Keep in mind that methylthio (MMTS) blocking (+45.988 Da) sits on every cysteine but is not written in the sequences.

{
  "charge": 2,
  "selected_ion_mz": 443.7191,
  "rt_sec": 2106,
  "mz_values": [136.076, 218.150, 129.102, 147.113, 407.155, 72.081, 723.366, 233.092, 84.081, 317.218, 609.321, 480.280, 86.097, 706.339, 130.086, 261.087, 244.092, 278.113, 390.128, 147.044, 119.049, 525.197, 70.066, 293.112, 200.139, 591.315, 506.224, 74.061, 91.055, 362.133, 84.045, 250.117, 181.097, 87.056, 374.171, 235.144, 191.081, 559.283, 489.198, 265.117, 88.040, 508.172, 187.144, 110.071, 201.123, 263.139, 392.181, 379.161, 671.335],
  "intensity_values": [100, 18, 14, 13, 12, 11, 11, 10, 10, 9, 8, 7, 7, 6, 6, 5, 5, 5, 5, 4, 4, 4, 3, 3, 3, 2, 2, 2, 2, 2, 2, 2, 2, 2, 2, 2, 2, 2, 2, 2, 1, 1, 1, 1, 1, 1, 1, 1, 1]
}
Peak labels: y1 (147.11); y2 (218.15); y3 (317.22); y4 (480.28); y5 (609.32); y6 (723.37); b2 (278.11); b3 (407.16); y1-H2O (129.10); y1-NH3 (130.09); y2-H2O (200.14); y2-NH3 (201.12); y5-H2O (591.32); y6-NH3 (706.34); b2-NH3 (261.09); b3-NH3 (390.13); a2 (250.12); a3 (379.16); internal YV-CO (235.14); internal NE (244.09); internal YV (263.14); internal EY-CO (265.12); internal EY (293.11); internal EYV-H2O (374.17); internal EYV (392.18); internal NEYV (506.22); imm V (72.08); imm E-H2O (84.05); imm K-NH3 (84.08); imm N (87.06); imm Y (136.08)
Leading candidate: YNEYVAK
Posterior probability: 0.99
Chemical formula: C41H59N9O13; Calculated mass: 885.4232 Da; Precursor error: +0.5 ppm; Bonds covered: 6 of 6; Protein match: Fatty acid synthase subunit alpha (FAS2, P19097); Precursor neutral mass: 885.424 Da; Stretches of unproven order: none

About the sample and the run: Source species: Saccharomyces cerevisiae. Sample details: material: whole cell lysate, affinity pulldown eluate; medium: YPD; time: mid-exponential phase. Protease for the digest: trypsin. Instrument | Q Exactive.